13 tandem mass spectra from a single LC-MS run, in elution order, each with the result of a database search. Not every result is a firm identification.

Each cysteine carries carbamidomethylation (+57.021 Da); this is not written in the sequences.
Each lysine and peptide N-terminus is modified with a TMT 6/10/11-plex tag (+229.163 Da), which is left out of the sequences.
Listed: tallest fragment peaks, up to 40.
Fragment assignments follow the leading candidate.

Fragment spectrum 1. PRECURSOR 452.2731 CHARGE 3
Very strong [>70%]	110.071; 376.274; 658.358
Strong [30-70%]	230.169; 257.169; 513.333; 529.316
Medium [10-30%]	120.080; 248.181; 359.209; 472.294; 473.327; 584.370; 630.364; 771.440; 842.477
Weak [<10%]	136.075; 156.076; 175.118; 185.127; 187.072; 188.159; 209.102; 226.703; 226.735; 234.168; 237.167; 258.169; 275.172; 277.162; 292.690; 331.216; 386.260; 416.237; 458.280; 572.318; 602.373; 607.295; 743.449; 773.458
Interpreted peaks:
- 110.071: imm(H)
- 658.358: b4
- 376.274: y1
- 257.169: y2^2
- 230.169: cleaved tag
- 513.333: y2
- 529.316: b3
- 771.440: b5
- 630.364: a4
- 584.370: y3
- 359.209: b1
- 842.477: b6
- 472.294: b2
- 743.449: a5
- 292.690: y3^2
- 209.102: int(AH)
- 331.216: a1
- 187.072: int(GE)
- 185.127: int(LA)
First choice: ELGELAHK
Estimated confidence: strong
Chemical formula: C55[13C]8H105N13[15N]2O17
Measured neutral mass: 1353.797 Da
Order not shown by the fragments: none

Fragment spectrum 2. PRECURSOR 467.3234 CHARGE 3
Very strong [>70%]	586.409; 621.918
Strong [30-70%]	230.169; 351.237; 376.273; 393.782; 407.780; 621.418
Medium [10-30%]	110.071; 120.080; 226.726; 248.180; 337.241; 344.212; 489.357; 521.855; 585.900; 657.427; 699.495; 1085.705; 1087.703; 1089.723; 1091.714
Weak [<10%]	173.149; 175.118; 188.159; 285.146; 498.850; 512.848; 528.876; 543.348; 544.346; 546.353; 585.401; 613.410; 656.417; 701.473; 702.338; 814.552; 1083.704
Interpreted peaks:
- 586.409: y3
- 230.169: cleaved tag
- 376.273: y1
- 407.780: b4^2
- 344.212: b2
- 489.357: y2
- 528.876: y5^2
- 512.848: b6^2
- 814.552: b4
First choice: GGIKPLK
Estimated confidence: moderate
Next best: GGKIPLK (very weak)
The order of two neighbouring residues is in doubt.
Measured neutral mass: 1398.948 Da

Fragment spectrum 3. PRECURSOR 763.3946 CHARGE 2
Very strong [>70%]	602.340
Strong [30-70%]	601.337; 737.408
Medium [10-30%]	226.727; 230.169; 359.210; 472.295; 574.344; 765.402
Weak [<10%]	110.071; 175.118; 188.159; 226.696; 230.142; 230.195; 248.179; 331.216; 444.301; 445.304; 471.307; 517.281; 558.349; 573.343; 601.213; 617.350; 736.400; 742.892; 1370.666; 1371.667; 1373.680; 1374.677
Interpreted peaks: no ion series assigned
First choice: unknown
Measured neutral mass: 1524.775 Da

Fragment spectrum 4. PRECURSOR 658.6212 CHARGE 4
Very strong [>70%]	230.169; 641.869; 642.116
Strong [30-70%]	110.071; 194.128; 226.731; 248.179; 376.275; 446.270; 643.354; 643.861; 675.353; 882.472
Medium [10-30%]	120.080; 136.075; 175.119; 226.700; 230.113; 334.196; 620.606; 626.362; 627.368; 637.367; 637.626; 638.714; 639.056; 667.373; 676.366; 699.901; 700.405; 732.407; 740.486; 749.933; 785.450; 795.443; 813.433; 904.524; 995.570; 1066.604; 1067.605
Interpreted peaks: no ion series assigned
First choice: no peptide assigned
Measured neutral mass: 2630.456 Da

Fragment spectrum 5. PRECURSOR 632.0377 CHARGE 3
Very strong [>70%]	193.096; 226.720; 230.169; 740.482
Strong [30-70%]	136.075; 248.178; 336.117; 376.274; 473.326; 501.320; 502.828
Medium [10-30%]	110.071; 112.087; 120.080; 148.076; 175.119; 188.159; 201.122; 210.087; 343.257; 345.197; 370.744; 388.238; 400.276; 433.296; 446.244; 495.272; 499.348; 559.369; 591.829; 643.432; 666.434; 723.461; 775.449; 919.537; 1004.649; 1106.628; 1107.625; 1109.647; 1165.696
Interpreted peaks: no ion series assigned
First choice: not identified
Measured neutral mass: 1893.091 Da

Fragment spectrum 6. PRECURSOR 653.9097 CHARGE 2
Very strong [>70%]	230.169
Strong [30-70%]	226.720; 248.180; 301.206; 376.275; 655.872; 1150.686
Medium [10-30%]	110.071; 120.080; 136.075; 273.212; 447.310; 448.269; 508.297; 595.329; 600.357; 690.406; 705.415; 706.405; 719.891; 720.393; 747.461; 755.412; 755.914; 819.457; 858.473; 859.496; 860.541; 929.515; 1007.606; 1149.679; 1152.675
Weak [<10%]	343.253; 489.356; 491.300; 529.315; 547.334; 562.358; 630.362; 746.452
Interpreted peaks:
- 230.169: cleaved tag
- 376.275: y1
- 301.206: b1
- 448.269: b2
- 273.212: a1
- 690.406: b4
- 120.080: imm(F)
- 746.452: y4
- 489.356: y2
First choice: AFIEQLK
Estimated confidence: strong
Next best: AFLEQLK (very weak)
The I/L forms fit the peaks equally well.
Chemical formula: C56[13C]8H105N11[15N]2O15
Measured neutral mass: 1305.805 Da
Order not shown by the fragments: none

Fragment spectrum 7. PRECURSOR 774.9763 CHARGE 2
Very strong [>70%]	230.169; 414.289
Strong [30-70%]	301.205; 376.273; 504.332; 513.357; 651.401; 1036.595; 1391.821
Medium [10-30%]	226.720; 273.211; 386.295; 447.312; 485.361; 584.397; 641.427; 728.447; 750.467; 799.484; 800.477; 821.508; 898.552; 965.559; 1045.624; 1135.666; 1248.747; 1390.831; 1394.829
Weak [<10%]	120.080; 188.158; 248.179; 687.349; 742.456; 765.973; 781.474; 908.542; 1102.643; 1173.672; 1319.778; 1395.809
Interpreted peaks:
- 230.169: cleaved tag
- 301.205: b1
- 376.273: y1
- 799.484: b6
- 728.447: b5
- 273.211: a1
- 750.467: y5
- 1248.747: y10
- 447.312: y2
- 821.508: y6
- 800.477: b6 M+1
- 781.474: b6-H2O
- 1102.643: b9
- 1173.672: b10
- 765.973: prec-H2O^2
First choice: ATRAVATTTAK
Estimated confidence: moderate
Measured neutral mass: 1547.938 Da

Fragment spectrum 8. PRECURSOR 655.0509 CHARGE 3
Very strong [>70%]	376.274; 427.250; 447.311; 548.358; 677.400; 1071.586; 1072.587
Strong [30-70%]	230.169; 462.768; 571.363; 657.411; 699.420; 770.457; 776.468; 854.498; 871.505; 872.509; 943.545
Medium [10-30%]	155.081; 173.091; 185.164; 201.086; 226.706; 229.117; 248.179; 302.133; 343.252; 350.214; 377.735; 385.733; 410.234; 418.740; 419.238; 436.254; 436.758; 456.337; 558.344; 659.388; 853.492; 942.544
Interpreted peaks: no ion series assigned
First choice: unknown
Measured neutral mass: 1962.131 Da

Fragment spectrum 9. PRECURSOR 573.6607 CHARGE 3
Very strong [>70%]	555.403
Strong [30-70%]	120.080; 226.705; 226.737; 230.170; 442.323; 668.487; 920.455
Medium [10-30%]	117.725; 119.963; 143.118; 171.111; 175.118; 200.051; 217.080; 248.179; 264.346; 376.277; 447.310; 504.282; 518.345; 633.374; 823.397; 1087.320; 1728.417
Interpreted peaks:
- 555.403: b3
- 442.323: b2
- 668.487: b4
- 230.170: cleaved tag
- 920.455: y8
- 823.397: y7
- 175.118: y1
- 504.282: y4
First choice: VILLMPSTMSLER
Estimated confidence: very strong
Chemical formula: C73[13C]4H136N17[15N]O21S2
Measured neutral mass: 1717.960 Da
Order not shown by the fragments: V1-I2, S7-M9, S10-E12

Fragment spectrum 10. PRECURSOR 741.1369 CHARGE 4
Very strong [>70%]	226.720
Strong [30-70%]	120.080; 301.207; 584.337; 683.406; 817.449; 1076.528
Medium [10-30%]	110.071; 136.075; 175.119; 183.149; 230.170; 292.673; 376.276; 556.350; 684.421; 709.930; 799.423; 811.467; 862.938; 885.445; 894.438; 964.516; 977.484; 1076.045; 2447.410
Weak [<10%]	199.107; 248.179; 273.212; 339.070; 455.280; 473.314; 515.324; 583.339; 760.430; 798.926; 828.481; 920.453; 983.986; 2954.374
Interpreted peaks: no ion series assigned
First choice: none found
Measured neutral mass: 2960.518 Da

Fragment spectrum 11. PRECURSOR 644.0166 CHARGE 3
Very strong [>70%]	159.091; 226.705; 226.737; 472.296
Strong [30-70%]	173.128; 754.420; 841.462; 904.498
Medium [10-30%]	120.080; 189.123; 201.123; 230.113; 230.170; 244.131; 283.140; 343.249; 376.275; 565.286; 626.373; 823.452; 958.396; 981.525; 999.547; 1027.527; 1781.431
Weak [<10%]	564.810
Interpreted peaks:
- 159.091: imm(W)
- 472.296: b2
- 754.420: b5
- 173.128: int(LS-CO)
- 841.462: b6
- 230.170: cleaved tag
- 823.452: b6-H2O
- 626.373: b4
- 189.123: y2
- 201.123: int(LS)
- 230.113: int(TQ)
- 343.249: b1
- 1027.527: b7
- 283.140: int(PGQ)
- 999.547: a7
First choice: LEPGQSWTATQLLSIG
Estimated confidence: strong
Chemical formula: C84[13C]4H141N20[15N]O27
Species: Arabidopsis thaliana
Measured neutral mass: 1929.028 Da
Order not shown by the fragments: P3-G4, T8-S14, I15-G16

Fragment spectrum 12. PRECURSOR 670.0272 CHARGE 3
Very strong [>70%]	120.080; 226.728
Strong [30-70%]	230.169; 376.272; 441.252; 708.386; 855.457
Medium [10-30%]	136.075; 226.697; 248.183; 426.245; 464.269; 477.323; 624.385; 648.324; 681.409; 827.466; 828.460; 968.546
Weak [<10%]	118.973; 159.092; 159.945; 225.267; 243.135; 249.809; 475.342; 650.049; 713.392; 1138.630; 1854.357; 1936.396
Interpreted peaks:
- 120.080: imm(F)
- 855.457: b5
- 708.386: b4
- 376.272: y1
- 230.169: cleaved tag
- 477.323: y2
- 464.269: b2
- 681.409: y4
- 827.466: a5
- 968.546: b6
- 624.385: y3
- 828.460: a5 M+1
- 243.135: int(LE)
First choice: SFPFFLEETGFTK
Estimated confidence: very strong
Chemical formula: C92[13C]8H144N16[15N]2O25
Measured neutral mass: 2007.060 Da
Order not shown by the fragments: S1-F2, P3-F4, E7-T9

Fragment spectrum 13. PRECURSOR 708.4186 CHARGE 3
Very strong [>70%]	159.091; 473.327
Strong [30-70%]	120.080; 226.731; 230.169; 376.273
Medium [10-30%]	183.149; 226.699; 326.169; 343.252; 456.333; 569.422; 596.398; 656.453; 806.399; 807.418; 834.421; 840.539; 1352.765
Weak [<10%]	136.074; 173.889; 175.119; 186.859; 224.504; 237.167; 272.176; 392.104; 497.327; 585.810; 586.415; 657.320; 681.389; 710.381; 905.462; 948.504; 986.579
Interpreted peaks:
- 473.327: y2
- 159.091: imm(W)
- 230.169: cleaved tag
- 376.273: y1
- 656.453: b4
- 840.539: b6
- 569.422: b3
- 456.333: b2
- 326.169: int(PID)
- 343.252: b1
- 586.415: y3
- 237.167: y2^2
First choice: LLLSPSPIDGEWLPK
Estimated confidence: strong
Chemical formula: C95[13C]8H165N19[15N]2O26
Measured neutral mass: 2122.234 Da
Order not shown by the fragments: P5-S6, P7-W12

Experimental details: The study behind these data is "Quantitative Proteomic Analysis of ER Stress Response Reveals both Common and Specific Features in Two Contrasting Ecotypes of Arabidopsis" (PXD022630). In terms of species, the sample is from Arabidopsis thaliana. The study compares the proteome response to endoplasmic reticulum stress, induced by tunicamycin, in seedlings of two Arabidopsis ecotypes (Col and Ler) differing in stress sensitivity, with a bzip28 bzip60 double mutant in the Col background as a further control. Untreated and treated seedlings were analysed in three biological replicates using TMT isobaric labelling, so each run holds a mix of conditions. Whole 9-day-old seedlings treated 12 h with 5 µg/mL tunicamycin or untreated; urea lysis, TCA precipitation, trypsin digestion, TMT labelling, high-pH reverse-phase fractionation, nanoLC-MS/MS on Q Exactive Plus. Experimental condition: material: whole seedlings. Digestion was done with trypsin. MS2 fragmentation method: HCD.